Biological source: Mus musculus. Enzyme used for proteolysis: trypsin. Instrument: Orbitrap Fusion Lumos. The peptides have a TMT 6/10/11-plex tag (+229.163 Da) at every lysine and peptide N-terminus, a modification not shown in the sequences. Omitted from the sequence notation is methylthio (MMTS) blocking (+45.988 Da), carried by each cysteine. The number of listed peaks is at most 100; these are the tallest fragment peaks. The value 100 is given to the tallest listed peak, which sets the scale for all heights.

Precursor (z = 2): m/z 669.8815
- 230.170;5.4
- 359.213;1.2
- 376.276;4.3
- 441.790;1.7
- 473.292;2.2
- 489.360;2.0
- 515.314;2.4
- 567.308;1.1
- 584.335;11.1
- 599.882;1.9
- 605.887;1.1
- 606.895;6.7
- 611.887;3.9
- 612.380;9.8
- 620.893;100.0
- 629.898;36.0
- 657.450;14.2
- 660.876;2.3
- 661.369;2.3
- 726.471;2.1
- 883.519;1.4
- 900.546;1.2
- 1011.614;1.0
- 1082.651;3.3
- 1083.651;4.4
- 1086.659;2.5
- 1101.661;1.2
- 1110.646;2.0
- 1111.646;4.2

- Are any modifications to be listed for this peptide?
  Yes, the peptide bears phosphorylation on S3.

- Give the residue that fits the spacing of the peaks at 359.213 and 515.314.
  The gap is 156.101, which matches arginine (R), residue mass 156.101.

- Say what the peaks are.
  [(376.276, "y1"), (489.360, "y2"), (657.450, "y4"), (359.213, "b1"), (515.314, "b2"), (726.471, "y5-H3PO4"), (441.790, "y6-H3PO4++"), (584.335, "b3-H3PO4"), (620.893, "prec-H3PO4++"), (660.876, "prec-H2O++"), (661.369, "prec-NH3++"), (230.170, "cleaved tag")]

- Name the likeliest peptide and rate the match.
  ERS(+79.97)PALK 99%

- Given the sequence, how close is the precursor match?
  The calculated value is m/z 669.8810, and the resulting error is +0.8 ppm.

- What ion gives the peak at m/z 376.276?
  Assignment for m/z 376.276: y1, i.e. the last residue (K), charge 1+.

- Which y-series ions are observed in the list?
  y1, y2 and y4.

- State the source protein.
  Thyroid hormone receptor-associated protein 3 (Thrap3, Q569Z6), residues 246 to 252.